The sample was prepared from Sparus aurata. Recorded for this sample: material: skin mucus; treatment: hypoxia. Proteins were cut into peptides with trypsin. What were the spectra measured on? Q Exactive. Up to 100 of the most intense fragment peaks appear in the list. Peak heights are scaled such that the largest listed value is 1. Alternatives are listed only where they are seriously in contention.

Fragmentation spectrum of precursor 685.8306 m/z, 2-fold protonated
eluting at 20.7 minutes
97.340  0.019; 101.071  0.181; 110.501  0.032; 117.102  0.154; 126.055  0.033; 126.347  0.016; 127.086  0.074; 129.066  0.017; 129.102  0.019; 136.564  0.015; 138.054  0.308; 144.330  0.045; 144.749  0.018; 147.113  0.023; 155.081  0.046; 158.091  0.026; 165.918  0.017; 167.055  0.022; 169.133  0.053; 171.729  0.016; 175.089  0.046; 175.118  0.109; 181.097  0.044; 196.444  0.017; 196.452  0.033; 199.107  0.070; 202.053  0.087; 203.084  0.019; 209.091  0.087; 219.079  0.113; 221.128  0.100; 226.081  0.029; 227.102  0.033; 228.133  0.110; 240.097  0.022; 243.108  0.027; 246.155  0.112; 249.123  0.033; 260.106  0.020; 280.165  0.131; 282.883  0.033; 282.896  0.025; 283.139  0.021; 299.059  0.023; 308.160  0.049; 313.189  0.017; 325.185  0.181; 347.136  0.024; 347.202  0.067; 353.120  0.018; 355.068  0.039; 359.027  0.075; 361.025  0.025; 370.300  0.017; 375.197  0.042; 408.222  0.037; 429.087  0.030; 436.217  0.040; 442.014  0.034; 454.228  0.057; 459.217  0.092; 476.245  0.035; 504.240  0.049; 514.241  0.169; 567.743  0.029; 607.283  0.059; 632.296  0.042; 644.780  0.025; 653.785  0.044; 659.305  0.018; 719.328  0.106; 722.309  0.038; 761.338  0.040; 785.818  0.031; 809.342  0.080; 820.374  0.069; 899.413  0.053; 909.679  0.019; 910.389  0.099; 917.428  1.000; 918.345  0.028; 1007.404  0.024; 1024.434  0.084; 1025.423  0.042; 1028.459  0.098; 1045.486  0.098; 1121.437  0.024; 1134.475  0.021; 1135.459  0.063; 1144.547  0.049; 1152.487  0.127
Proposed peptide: EPVQPTSQEEAR 99%
Formula: C56H91N17O23
Monoisotopic mass: 1369.6474 Da
Mass error: -0.5 ppm
Explained intensity: 49%
Cleavages seen: 10 of 11
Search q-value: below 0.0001
From protein: Receptor (TNFRSF)-interacting serine-threonine kinase 1, like (ripk1l, A0A671Y7F5)
Location: 445-456
Observed mass: 1369.647 Da
Order not shown by the fragments: E1-P2
Fragment assignments: 101.07 imm(Q), 158.09 y1-NH3, 175.12 y1, 199.11 a2, 209.09 b2-H2O, 227.10 b2, 228.13 VQ internal, 246.16 y2, 308.16 b3-H2O, 325.19 PVQ internal, 375.20 y3, 436.22 b4-H2O, 454.23 b4, 459.22 y8^2, 504.24 y4, 514.24 y9-H2O^2, 632.30 y5, 719.33 y6, 820.37 y7, 899.41 y8-H2O, 917.43 y8, 1028.46 y9-NH3, 1045.49 y9, 1144.55 y10
Apparently also in the isolation window: AM[+15.9949]QNTSDMETAR, charge 2, m/z 685.79; its peaks: 219.08 b2, 347.14 b3, 347.20 y3, 476.25 y4, 607.28 y5, 722.31 y6, 809.34 y7, 910.39 y8, 1024.43 y9, 1152.49 y10